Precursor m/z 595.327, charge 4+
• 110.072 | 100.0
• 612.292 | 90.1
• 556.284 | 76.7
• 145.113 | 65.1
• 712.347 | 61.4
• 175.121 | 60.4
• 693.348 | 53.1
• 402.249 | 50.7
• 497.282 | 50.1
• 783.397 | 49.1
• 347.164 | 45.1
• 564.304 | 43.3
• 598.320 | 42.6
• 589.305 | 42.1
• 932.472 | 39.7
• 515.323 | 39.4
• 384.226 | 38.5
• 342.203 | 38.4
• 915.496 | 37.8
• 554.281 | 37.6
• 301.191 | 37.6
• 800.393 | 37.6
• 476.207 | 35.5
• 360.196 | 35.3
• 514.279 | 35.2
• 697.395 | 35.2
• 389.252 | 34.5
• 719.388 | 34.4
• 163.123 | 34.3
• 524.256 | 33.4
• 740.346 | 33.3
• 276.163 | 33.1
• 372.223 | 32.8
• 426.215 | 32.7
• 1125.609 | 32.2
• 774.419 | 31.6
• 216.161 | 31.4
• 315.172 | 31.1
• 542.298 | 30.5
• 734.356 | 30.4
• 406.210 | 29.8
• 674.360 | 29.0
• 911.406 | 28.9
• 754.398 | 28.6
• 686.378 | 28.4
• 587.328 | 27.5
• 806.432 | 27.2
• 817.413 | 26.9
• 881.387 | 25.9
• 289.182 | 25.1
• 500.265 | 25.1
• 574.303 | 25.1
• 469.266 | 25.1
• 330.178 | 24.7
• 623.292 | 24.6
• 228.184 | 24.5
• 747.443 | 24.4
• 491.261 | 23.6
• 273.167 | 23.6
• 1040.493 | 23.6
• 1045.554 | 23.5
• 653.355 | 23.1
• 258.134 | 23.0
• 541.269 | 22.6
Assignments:
175.12	y1 +R
426.22	y3 +NH
554.28	y4 +Q
712.35	y6 +GT
783.40	y7 +A
1040.49	y9 +EQ
932.47	y15++
402.25	b3 +(itraq4)-VAS
515.32	b4 +L
719.39	b6 +M(ox)G
110.07	Imm-H
Rank 1: (itraq4)-VASLM(ox)GAYK(itraq4)IEQAGTQNHR
How sure: secure
Modifications: an iTRAQ 4-plex tag on the N-terminus, oxidation on M5 and an iTRAQ 4-plex tag on K9
Matched intensity: 23%
Bond coverage: 9 of 18
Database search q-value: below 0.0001
Protein match: Carbohydrate kinase family protein (DN052_05620, A0A2W1K6P3)
Protein positions: 276-294
Taxon: Acidithiobacillus ferrooxidans

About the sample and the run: The sample originates from Acidithiobacillus ferrooxidans ATCC 53993. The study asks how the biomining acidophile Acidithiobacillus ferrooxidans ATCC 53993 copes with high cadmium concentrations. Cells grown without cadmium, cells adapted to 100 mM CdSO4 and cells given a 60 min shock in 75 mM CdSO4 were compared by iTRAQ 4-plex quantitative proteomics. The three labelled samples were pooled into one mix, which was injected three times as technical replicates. The sample: strain: ATCC 53993; material: cells; itraq mix: control (114), adapted to 100 mM CdSO4 (115), 60 min shock in 75 mM CdSO4 (116). Cleavage enzyme: trypsin. Mass spectrometer used: TripleTOF 5600.